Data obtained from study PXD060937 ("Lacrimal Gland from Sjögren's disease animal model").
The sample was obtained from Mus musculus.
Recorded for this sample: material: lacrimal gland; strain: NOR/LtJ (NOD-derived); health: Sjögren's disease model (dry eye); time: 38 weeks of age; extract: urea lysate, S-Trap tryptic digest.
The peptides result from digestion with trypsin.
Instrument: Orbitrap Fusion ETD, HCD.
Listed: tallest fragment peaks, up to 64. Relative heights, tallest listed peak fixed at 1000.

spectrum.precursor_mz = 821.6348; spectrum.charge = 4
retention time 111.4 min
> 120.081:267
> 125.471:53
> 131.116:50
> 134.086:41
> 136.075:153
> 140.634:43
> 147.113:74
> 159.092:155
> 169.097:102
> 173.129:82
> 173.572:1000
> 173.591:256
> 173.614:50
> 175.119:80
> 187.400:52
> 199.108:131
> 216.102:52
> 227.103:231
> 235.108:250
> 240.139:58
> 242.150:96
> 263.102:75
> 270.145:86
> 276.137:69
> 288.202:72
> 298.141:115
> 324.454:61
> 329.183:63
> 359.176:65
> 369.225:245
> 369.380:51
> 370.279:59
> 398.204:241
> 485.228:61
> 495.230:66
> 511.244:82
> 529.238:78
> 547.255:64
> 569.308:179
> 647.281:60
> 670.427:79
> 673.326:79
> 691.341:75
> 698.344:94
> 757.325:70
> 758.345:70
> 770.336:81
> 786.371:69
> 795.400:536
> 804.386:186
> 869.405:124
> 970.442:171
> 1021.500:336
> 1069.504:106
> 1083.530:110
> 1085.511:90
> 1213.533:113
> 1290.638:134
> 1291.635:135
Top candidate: DFETLENWMLQTLNEEPATPEPEAEPPR
Confidence: 0.90
Formula: C144H215N35O51S | Calculated monoisotopic mass: 3282.5027 Da | Matched intensity: 40% | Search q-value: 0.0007 | Protein: Thioredoxin domain-containing protein 5 (Txndc5, Q91W90) | Protein positions: 142-169 | Protein's organism: Mus musculus | Neutral mass: 3282.510 Da | Order not shown by the fragments: D1-F2, E3-E16, P17-T19, P20-E21, A24-E25
Marked peaks:
  120.08 immonium F
  159.09 immonium W
  175.12 y(1)
  235.11 a(2)
  263.10 b(2)
  270.15 internal PAT
  298.14 internal EPA
  329.18 internal TLN
  369.23 y(3)
  398.20 y(7)(2+)
  511.24 y(9)(2+)
  569.31 y(5)
  698.34 y(6)
  795.40 y(7)
  1021.50 y(9)
  1290.64 y(12)
  1291.64 y(12) 13C